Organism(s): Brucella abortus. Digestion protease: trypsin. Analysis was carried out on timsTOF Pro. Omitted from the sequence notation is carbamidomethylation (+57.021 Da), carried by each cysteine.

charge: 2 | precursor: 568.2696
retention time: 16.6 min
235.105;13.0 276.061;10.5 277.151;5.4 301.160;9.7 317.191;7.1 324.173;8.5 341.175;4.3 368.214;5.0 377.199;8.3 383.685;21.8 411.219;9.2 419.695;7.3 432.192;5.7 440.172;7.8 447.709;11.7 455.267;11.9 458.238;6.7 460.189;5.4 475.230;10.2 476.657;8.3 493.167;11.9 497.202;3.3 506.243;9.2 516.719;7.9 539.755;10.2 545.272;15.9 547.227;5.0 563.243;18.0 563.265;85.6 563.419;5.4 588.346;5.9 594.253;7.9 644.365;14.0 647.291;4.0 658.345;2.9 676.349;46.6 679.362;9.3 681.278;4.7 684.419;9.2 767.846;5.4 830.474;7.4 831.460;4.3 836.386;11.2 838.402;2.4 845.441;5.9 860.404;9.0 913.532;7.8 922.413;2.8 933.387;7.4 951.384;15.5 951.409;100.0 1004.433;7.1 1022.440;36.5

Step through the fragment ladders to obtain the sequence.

Precursor m/z 568.2696, charge 2+, neutral mass 1134.525 Da.

The y ladder begins at 19.018 (water plus a proton) and is read from the C-terminus:
y? 377.199: +358.181 = residues left unassigned
y? 506.243: +129.044 = E
y? 563.265: +57.022 = G
y? 676.349: +113.084 = L/I
y? 836.386: +160.037 = C(+57.02)
y? 951.409: +115.023 = D
y? 1022.440: +71.031 = A
Remainder from the last y ion to MH+: 113.09 = L/I

Together the steps give LADCLGE(358.181 Da), with each open stretch written as its mass. Each L may be isoleucine.

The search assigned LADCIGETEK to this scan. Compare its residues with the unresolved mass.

Gap 358.181 -> TEK (358.185)
The whole peptide comes to 1134.523 Da, against 1134.525 measured.

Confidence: almost certain
Peaks accounted for: 377.20 y3; 432.19 a4; 460.19 b4; 506.24 y4; 563.27 y5; 658.35 y6-H2O; 676.35 y6; 836.39 y7; 933.39 y8-H2O; 951.41 y8; 1004.43 y9-H2O; 1022.44 y9